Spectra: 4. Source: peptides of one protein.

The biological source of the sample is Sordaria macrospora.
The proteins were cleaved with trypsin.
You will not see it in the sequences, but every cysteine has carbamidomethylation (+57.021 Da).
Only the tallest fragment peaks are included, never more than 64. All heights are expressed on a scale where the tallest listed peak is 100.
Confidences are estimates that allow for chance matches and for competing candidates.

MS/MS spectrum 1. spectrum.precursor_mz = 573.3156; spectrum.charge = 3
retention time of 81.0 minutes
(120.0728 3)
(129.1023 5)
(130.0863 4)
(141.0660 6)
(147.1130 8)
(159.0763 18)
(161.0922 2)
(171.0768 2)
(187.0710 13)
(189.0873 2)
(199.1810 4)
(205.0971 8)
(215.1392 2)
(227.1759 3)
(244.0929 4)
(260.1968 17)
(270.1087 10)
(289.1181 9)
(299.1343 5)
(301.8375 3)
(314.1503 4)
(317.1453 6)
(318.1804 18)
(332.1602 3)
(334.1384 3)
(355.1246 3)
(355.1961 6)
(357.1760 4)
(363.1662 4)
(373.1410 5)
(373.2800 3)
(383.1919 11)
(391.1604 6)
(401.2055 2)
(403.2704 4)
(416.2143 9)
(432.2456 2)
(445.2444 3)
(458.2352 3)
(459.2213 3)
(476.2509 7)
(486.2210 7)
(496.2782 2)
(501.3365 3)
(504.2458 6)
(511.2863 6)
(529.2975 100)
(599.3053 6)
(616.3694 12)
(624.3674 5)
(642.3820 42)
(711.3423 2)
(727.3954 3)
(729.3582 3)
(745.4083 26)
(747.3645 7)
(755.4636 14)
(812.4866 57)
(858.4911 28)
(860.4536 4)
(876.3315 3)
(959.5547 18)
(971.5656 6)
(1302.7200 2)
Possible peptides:
  STQVPSFLLEDQLLK, probability 99%
Fragment matches: 147.1130 -> y1, 260.1968 -> y2, 373.2800 -> y3, 501.3365 -> y4, 616.3694 -> y5, 745.4083 -> y6, 858.4911 -> y7, 971.5656 -> y8, 1302.7200 -> y11, 189.0873 -> b2, 317.1453 -> b3, 416.2143 -> b4, 747.3645 -> b7, 860.4536 -> b8, 129.1023 -> y1-H2O, 130.0863 -> y1-NH3, 727.3954 -> y6-H2O, 171.0768 -> b2-H2O, 299.1343 -> b3-H2O, 729.3582 -> b7-H2O, 161.0922 -> a2, 314.1503 -> PSF-H2O internal, 332.1602 -> PSF internal, 357.1760 -> DQL internal, 445.2444 -> PSFL internal, 486.2210 -> LEDQ internal

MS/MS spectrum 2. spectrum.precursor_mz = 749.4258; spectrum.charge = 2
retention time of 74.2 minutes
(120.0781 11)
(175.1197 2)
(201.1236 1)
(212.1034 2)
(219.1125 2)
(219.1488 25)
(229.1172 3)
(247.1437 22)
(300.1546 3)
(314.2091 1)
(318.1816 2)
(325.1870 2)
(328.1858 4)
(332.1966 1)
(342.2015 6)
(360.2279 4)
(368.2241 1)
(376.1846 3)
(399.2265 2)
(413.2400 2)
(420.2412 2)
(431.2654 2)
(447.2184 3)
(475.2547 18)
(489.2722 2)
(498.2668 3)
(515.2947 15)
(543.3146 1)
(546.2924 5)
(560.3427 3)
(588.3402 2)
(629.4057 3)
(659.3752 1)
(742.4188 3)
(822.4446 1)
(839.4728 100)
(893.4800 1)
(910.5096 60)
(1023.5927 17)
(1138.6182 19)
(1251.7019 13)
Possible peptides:
  FVLDIAPNIPATAR, probability 99%
Fragment matches: 175.1197 -> y1, 515.2947 -> y5, 742.4188 -> y7, 839.4728 -> y8, 420.2412 -> y8++, 910.5096 -> y9, 1023.5927 -> y10, 1138.6182 -> y11, 1251.7019 -> y12, 247.1437 -> b2, 360.2279 -> b3, 475.2547 -> b4, 588.3402 -> b5, 659.3752 -> b6, 498.2668 -> y5-NH3, 822.4446 -> y8-NH3, 893.4800 -> y9-NH3, 219.1488 -> a2, 560.3427 -> a5, 201.1236 -> LD-CO internal, 212.1034 -> PN internal, 229.1172 -> LD internal, 300.1546 -> DIA internal, 325.1870 -> PNI internal, 328.1858 -> VLD internal, 342.2015 -> LDI internal, 413.2400 -> LDIA internal

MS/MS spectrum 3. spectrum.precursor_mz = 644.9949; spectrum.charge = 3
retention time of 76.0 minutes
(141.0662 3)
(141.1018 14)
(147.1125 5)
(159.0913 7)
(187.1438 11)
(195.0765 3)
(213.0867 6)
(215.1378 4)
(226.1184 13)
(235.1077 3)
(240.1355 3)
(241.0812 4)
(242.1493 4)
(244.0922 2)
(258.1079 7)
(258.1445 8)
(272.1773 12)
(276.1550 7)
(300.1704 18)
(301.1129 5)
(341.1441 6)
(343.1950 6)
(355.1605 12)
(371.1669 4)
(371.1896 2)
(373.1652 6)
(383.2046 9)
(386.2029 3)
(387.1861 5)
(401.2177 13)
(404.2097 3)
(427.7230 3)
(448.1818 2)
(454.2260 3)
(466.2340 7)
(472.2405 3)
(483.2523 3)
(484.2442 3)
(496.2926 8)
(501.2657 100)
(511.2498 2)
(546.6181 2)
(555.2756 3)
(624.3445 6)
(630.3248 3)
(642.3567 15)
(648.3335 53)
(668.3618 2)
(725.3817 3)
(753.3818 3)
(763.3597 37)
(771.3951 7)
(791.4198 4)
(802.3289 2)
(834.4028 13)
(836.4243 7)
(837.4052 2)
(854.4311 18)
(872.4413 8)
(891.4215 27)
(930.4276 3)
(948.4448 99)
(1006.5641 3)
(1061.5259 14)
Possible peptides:
  LWTLQETLGGADFPQEK, probability 99%
Fragment matches: 147.1125 -> y1, 276.1550 -> y2, 404.2097 -> y3, 501.2657 -> y4, 648.3335 -> y5, 763.3597 -> y6, 834.4028 -> y7, 891.4215 -> y8, 948.4448 -> y9, 1061.5259 -> y10, 300.1704 -> b2, 401.2177 -> b3, 642.3567 -> b5, 771.3951 -> b6, 872.4413 -> b7, 258.1445 -> y2-H2O, 386.2029 -> y3-H2O, 387.1861 -> y3-NH3, 483.2523 -> y4-H2O, 484.2442 -> y4-NH3, 630.3248 -> y5-H2O, 930.4276 -> y9-H2O, 383.2046 -> b3-H2O, 496.2926 -> b4-H2O, 624.3445 -> b5-H2O, 753.3818 -> b6-H2O, 854.4311 -> b7-H2O, 272.1773 -> a2, 187.1438 -> TL-CO internal, 215.1378 -> TL internal, 226.1184 -> PQ internal, 242.1493 -> LQ internal, 244.0922 -> GAD internal, 258.1079 -> QE internal, 301.1129 -> GGAD internal, 343.1950 -> TLQ internal, 355.1605 -> PQE internal, 371.1896 -> LQE internal, 472.2405 -> TLQE internal, 159.0913 -> W immonium

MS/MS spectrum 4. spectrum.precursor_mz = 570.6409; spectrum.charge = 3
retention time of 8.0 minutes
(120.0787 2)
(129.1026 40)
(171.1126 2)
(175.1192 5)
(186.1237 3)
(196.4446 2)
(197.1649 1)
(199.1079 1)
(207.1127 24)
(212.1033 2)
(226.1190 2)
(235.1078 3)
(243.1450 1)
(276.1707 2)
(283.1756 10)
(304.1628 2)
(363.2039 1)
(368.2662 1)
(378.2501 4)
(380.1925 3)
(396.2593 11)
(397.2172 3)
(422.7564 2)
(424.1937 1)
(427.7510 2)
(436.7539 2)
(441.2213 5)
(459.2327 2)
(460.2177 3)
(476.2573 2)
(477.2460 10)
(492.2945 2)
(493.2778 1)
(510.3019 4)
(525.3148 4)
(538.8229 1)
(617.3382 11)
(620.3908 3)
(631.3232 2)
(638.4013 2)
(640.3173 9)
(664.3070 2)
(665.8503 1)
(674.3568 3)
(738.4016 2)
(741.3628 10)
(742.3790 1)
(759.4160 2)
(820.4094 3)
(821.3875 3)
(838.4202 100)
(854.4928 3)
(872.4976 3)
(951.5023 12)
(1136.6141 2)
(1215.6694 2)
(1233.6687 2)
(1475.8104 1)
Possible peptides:
  SFKNPGKLPTAQHER, probability 99%
Fragment matches: 175.1192 -> y1, 304.1628 -> y2, 441.2213 -> y3, 640.3173 -> y5, 741.3628 -> y6, 838.4202 -> y7, 951.5023 -> y8, 476.2573 -> y8++, 1136.6141 -> y10, 1233.6687 -> y11, 617.3382 -> y11++, 674.3568 -> y12++, 1475.8104 -> y13, 738.4016 -> y13++, 235.1078 -> b2, 363.2039 -> b3, 477.2460 -> b4, 631.3232 -> b6, 759.4160 -> b7, 872.4976 -> b8, 436.7539 -> b8++, 424.1937 -> y3-NH3, 820.4094 -> y7-H2O, 821.3875 -> y7-NH3, 1215.6694 -> y11-H2O, 665.8503 -> y12-NH3++, 459.2327 -> b4-H2O, 460.2177 -> b4-NH3, 742.3790 -> b7-NH3, 854.4928 -> b8-H2O, 427.7510 -> b8-H2O++, 207.1127 -> a2, 171.1126 -> PT-CO internal, 186.1237 -> GK internal, 199.1079 -> PT internal, 212.1033 -> NP internal, 243.1450 -> KN internal, 276.1707 -> FK internal, 283.1756 -> PGK internal, 396.2593 -> PGKL internal, 397.2172 -> KNPG internal, 664.3070 -> PTAQHE internal, 120.0787 -> F immonium

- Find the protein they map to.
  RNA helicase (SMACR_07645, A0A8S8ZWU4).

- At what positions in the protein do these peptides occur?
  LWTLQETLGGADFPQEK (174-190), FVLDIAPNIPATAR (197-210), STQVPSFLLEDQLLK (709-723), SFKNPGKLPTAQHER (1447-1461).

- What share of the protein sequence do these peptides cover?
  The protein has 1493 residues and they cover 61 of them (4%).